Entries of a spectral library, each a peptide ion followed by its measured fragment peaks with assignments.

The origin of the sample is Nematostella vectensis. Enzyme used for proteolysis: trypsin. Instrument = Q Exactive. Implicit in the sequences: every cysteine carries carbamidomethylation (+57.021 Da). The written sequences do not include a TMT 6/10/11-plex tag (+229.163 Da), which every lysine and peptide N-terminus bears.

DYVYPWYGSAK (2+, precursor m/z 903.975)
<peaks>
	(100.103, 5.2)
	(110.071, 14.7)
	(112.087, 3.7)
	(120.081, 6.3)
	(133.043, 3.4)
	(136.075, 14.4) (imm(Y))
	(138.055, 4.8)
	(140.047, 19.1)
	(155.081, 5.1)
	(158.135, 6.5)
	(159.091, 5.0) (imm(W))
	(168.065, 5.5)
	(175.118, 11.0)
	(176.159, 16.7)
	(188.159, 9.5)
	(230.169, 100.0) (intact tag)
	(248.180, 12.9)
	(256.144, 4.8) (internal PW-CO)
	(273.212, 6.8)
	(284.123, 3.4)
	(284.138, 8.2) (internal PW)
	(307.104, 4.9)
	(329.236, 3.4)
	(331.216, 3.6)
	(345.196, 39.0) (b(1)+)
	(355.194, 4.0)
	(359.211, 3.4)
	(369.209, 5.1)
	(376.274, 40.0) (y(1)+)
	(415.286, 4.2)
	(416.223, 4.4)
	(433.296, 5.4)
	(434.235, 3.9)
	(447.311, 9.9) (y(2)+)
	(457.295, 3.6)
	(473.326, 3.7)
	(480.264, 19.3) (a(2)+)
	(508.259, 62.4) (b(2)+)
	(534.343, 6.4) (y(3)+)
	(579.332, 22.7) (a(3)+)
	(588.335, 7.1)
	(591.364, 33.9) (y(4)+)
	(607.326, 65.0) (b(3)+)
	(687.403, 10.8)
	(742.395, 15.2) (a(4)+)
	(754.427, 29.0) (y(5)+)
	(770.389, 46.3) (b(4)+)
	(800.486, 3.3)
	(857.507, 5.1)
	(867.441, 3.3) (b(5)+)
	(871.515, 4.7)
	(872.016, 28.8)
	(880.430, 7.7)
	(940.504, 9.5) (y(6)+)
	(1025.523, 5.5) (a(6)+)
	(1037.558, 77.0) (y(7)+)
	(1053.522, 6.6) (b(6)+)
	(1123.541, 6.2)
	(1200.620, 19.9) (y(8)+)
	(1216.572, 5.3) (b(7)+)
	(1299.677, 3.3) (y(9)+)
	(1462.754, 3.7) (y(10)+)
	(1649.818, 15.0)
	(1663.927, 26.8)
</peaks>
Certainty: very high

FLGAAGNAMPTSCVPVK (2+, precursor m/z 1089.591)
<peaks>
	(100.103, 4.2)
	(104.053, 4.4) (imm(M))
	(111.213, 3.9)
	(120.080, 3.8) (imm(F))
	(133.043, 4.9) (imm(C(cam)))
	(136.076, 4.4)
	(138.054, 4.1)
	(140.046, 12.0)
	(142.347, 3.5)
	(175.118, 11.4)
	(176.159, 8.9)
	(181.096, 3.7)
	(188.159, 10.1)
	(230.169, 91.5) (intact tag)
	(248.179, 7.8)
	(266.078, 3.5)
	(268.128, 7.2)
	(307.103, 3.7)
	(349.242, 12.6) (a(1)+)
	(355.159, 4.7)
	(376.274, 63.5) (y(1)+)
	(377.237, 29.3) (b(1)+)
	(414.268, 5.3)
	(446.167, 4.9) (internal PTSC)
	(462.324, 6.6) (a(2)+)
	(475.344, 5.1) (y(2)+)
	(490.322, 17.4) (b(2)+)
	(526.911, 4.0)
	(547.343, 19.9) (b(3)+)
	(567.580, 3.9)
	(572.394, 100.0) (y(3)+)
	(572.438, 5.2)
	(575.079, 4.1)
	(606.277, 5.7)
	(618.378, 24.2) (b(4)+)
	(631.915, 3.5)
	(642.406, 20.6)
	(671.459, 7.4) (y(4)+)
	(689.410, 16.5) (b(5)+)
	(746.432, 6.8) (b(6)+)
	(766.947, 6.7)
	(832.485, 9.6) (a(7)+)
	(860.475, 25.8) (b(7)+)
	(887.588, 3.9)
	(888.129, 4.4)
	(931.514, 37.0) (b(8)+)
	(943.983, 4.4)
	(981.825, 5.5)
	(1034.563, 4.3) (a(9)+)
	(1062.554, 34.6) (b(9)+)
	(1081.565, 5.3)
	(1116.623, 19.7) (y(8)+)
	(1247.655, 5.2) (y(9)+)
	(1319.690, 6.0)
	(1345.607, 4.6)
	(1345.748, 15.3)
	(1490.726, 6.5)
	(1508.711, 6.7)
	(1536.765, 4.1)
	(1561.793, 5.8)
	(1689.842, 8.1)
	(1937.571, 5.1)
	(2021.034, 8.1)
	(2108.475, 5.1)
</peaks>
Certainty: very high

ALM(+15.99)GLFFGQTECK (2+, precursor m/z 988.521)
<peaks>
	(101.071, 2.8) (imm(Q))
	(104.053, 2.2) (imm(M))
	(110.071, 5.6)
	(120.080, 20.7) (imm(F))
	(140.046, 8.4)
	(158.135, 4.1)
	(164.046, 2.3)
	(167.081, 2.6)
	(175.118, 2.7)
	(176.159, 8.8)
	(185.091, 2.2)
	(188.159, 6.4)
	(230.169, 68.6) (intact tag)
	(248.179, 5.8)
	(258.164, 2.5)
	(266.077, 2.9)
	(273.211, 12.6) (a(1)+)
	(276.133, 3.1)
	(301.206, 31.3) (b(1)+)
	(314.148, 2.5)
	(376.274, 19.0) (y(1)+)
	(386.295, 10.7) (a(2)+)
	(390.200, 7.2)
	(414.289, 20.2) (b(2)+)
	(447.310, 2.5)
	(497.326, 9.4) (b(3)-CH4SO+)
	(536.304, 13.6) (y(2)+)
	(554.348, 7.1) (b(4)-CH4SO+)
	(561.324, 2.9) (b(3)+)
	(616.293, 2.8)
	(639.438, 6.9)
	(665.345, 5.4) (y(3)+)
	(667.430, 12.3) (b(5)-CH4SO+)
	(687.331, 7.5)
	(731.425, 3.2) (b(5)+)
	(766.393, 7.4) (y(4)+)
	(814.498, 8.9) (b(6)-CH4SO+)
	(818.369, 12.5)
	(877.420, 3.0) (y(5)-NH3+)
	(878.475, 5.0)
	(913.493, 2.3)
	(921.477, 2.4)
	(921.985, 11.9)
	(951.472, 12.1) (y(6)+)
	(956.520, 9.7) (precursor-CH4SO++)
	(957.020, 100.0)
	(961.566, 2.8) (b(7)-CH4SO+)
	(965.432, 3.5)
	(981.505, 4.2)
	(1093.488, 4.3)
	(1098.541, 8.9) (y(7)+)
	(1147.652, 2.7)
	(1186.547, 2.3)
	(1245.605, 7.3) (y(8)+)
	(1415.700, 4.7) (y(10)+)
	(1498.734, 3.4)
	(1499.753, 7.5)
	(1542.751, 2.2)
	(1612.814, 5.2)
	(1683.851, 2.4)
	(1737.878, 2.8)
	(1754.907, 12.5)
	(1818.899, 2.7)
	(1895.019, 3.1)
</peaks>
Certainty: very high

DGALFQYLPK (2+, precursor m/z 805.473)
<peaks>
	(100.103, 4.3)
	(101.071, 5.5) (imm(Q))
	(102.055, 4.1)
	(110.071, 31.0)
	(120.081, 25.3) (imm(F))
	(133.043, 2.5)
	(136.075, 19.3) (imm(Y))
	(140.047, 4.8)
	(157.133, 2.6)
	(158.136, 9.1)
	(159.091, 4.0)
	(175.118, 8.0)
	(176.159, 15.5)
	(188.159, 10.3)
	(201.123, 3.0)
	(229.166, 2.6)
	(230.170, 100.0) (intact tag)
	(247.196, 3.3)
	(248.180, 13.3)
	(273.211, 6.1)
	(276.134, 5.6) (internal FQ)
	(301.244, 2.6)
	(313.243, 3.3)
	(315.258, 4.6)
	(316.199, 7.9)
	(343.254, 5.5)
	(345.196, 25.2) (b(1)+)
	(364.179, 6.6)
	(376.275, 36.3) (y(1)+)
	(402.219, 5.5) (b(2)+)
	(433.298, 5.3)
	(445.260, 8.5) (a(3)+)
	(472.297, 3.1)
	(473.255, 20.3) (b(3)+)
	(473.327, 76.1) (y(2)+)
	(473.362, 3.0)
	(507.317, 3.0)
	(558.342, 3.6) (a(4)+)
	(586.338, 17.5) (b(4)+)
	(586.409, 10.3) (y(3)+)
	(593.327, 5.2)
	(705.412, 3.1) (a(5)+)
	(706.412, 7.2)
	(725.823, 2.6)
	(733.408, 10.1) (b(5)+)
	(749.475, 4.7) (y(4)+)
	(755.344, 8.0)
	(834.474, 3.0)
	(861.462, 14.4) (b(6)+)
	(877.536, 3.4) (y(5)+)
	(914.502, 8.5)
	(996.531, 2.9) (a(7)+)
	(1024.526, 12.2) (b(7)+)
	(1093.594, 3.4)
	(1109.618, 3.2) (a(8)+)
	(1137.610, 6.4) (b(8)+)
	(1138.606, 17.1)
	(1253.674, 2.6)
	(1266.746, 3.0)
	(1381.760, 3.0)
	(1452.798, 3.4)
	(1453.810, 19.0)
	(1500.866, 4.3)
	(1592.923, 4.0)
</peaks>
Certainty: very high

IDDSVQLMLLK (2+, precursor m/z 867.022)
<peaks>
	(100.103, 2.8)
	(101.071, 3.1) (imm(Q))
	(104.053, 2.9) (imm(M))
	(110.071, 14.3)
	(120.081, 7.6)
	(123.117, 2.3)
	(136.075, 4.4)
	(140.047, 4.4)
	(158.136, 5.9)
	(175.119, 6.3)
	(176.159, 16.2)
	(188.159, 9.2)
	(202.106, 2.3)
	(229.165, 2.9)
	(230.170, 100.0) (intact tag)
	(248.180, 4.5)
	(315.258, 14.1) (a(1)+)
	(343.253, 16.7) (b(1)+)
	(358.229, 5.9)
	(376.275, 53.2) (y(1)+)
	(444.237, 3.2)
	(458.280, 22.6) (b(2)+)
	(486.285, 3.0)
	(489.359, 29.3) (y(2)+)
	(500.777, 2.5)
	(501.322, 3.3)
	(573.306, 46.2) (b(3)+)
	(588.426, 2.4)
	(600.326, 3.8)
	(602.442, 19.2) (y(3)+)
	(632.345, 2.4) (a(4)+)
	(658.298, 2.3)
	(660.338, 17.2) (b(4)+)
	(719.469, 5.1)
	(731.412, 8.3) (a(5)+)
	(733.482, 18.3) (y(4)+)
	(758.411, 4.3)
	(759.406, 18.0) (b(5)+)
	(786.408, 3.4)
	(834.496, 3.3)
	(846.565, 13.0) (y(5)+)
	(859.470, 4.7) (a(6)+)
	(887.464, 34.6) (b(6)+)
	(899.491, 3.1)
	(947.582, 2.7)
	(957.603, 2.4) (y(6)-NH3+)
	(972.556, 4.3) (a(7)+)
	(974.623, 11.2) (y(6)+)
	(1000.548, 28.3) (b(7)+)
	(1014.519, 7.7)
	(1073.693, 4.8) (y(7)+)
	(1131.589, 26.4) (b(8)+)
	(1145.556, 3.6)
	(1160.724, 15.1) (y(8)+)
	(1244.672, 15.9) (b(9)+)
	(1275.751, 8.1) (y(9)+)
	(1357.753, 7.3) (b(10)+)
	(1375.763, 3.2)
	(1390.778, 9.5) (y(10)+)
	(1503.861, 4.8)
	(1557.880, 6.3)
	(1574.901, 10.8)
	(1575.897, 37.6)
	(1715.016, 8.2)
</peaks>
Certainty: very high

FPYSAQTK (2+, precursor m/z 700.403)
<peaks>
	(101.071, 1.9) (imm(Q))
	(110.071, 9.8)
	(136.075, 4.7) (imm(Y))
	(140.047, 1.6)
	(158.092, 1.1)
	(158.136, 2.2)
	(171.076, 1.5)
	(176.159, 13.1)
	(188.159, 7.1)
	(216.122, 2.5)
	(229.166, 2.1)
	(229.186, 1.1)
	(230.170, 100.0) (intact tag)
	(233.128, 7.6) (internal PY-CO)
	(248.180, 3.5)
	(261.122, 4.0) (internal PY)
	(330.144, 1.3) (internal PYS-H2O)
	(333.679, 1.8)
	(348.154, 3.8) (internal PYS)
	(349.243, 32.6) (a(1)+)
	(376.275, 15.7) (y(1)+)
	(377.238, 51.2) (b(1)+)
	(401.181, 1.7)
	(415.249, 1.8)
	(419.192, 1.3) (internal PYSA)
	(425.232, 1.3)
	(436.217, 1.7)
	(474.291, 2.9) (b(2)+)
	(477.322, 13.6) (y(2)+)
	(512.287, 3.0) (y(7)++)
	(518.292, 1.3)
	(547.249, 2.2) (internal PYSAQ)
	(552.308, 3.1)
	(587.371, 1.3) (y(3)-H2O+)
	(592.029, 1.7)
	(605.381, 9.7) (y(3)+)
	(606.323, 1.4)
	(609.359, 2.2) (a(3)+)
	(637.352, 4.2) (b(3)+)
	(667.350, 5.3)
	(676.417, 8.4) (y(4)+)
	(683.376, 1.4)
	(696.390, 1.1) (a(4)+)
	(724.383, 5.0) (b(4)+)
	(745.440, 1.1) (y(5)-H2O+)
	(763.449, 14.5) (y(5)+)
	(794.408, 3.2)
	(848.421, 1.2)
	(865.439, 3.0)
	(866.436, 6.7)
	(882.429, 1.1)
	(895.482, 1.9) (a(6)+)
	(923.480, 5.9) (b(6)+)
	(926.512, 6.9) (y(6)+)
	(1005.556, 3.7) (y(7)-H2O+)
	(1006.536, 1.6)
	(1023.564, 61.7) (y(7)+)
	(1042.535, 2.4)
	(1170.630, 8.3)
	(1203.598, 1.1)
	(1224.648, 3.4)
	(1241.669, 13.0)
	(1242.667, 32.5)
	(1381.781, 2.4)
</peaks>
Certainty: very high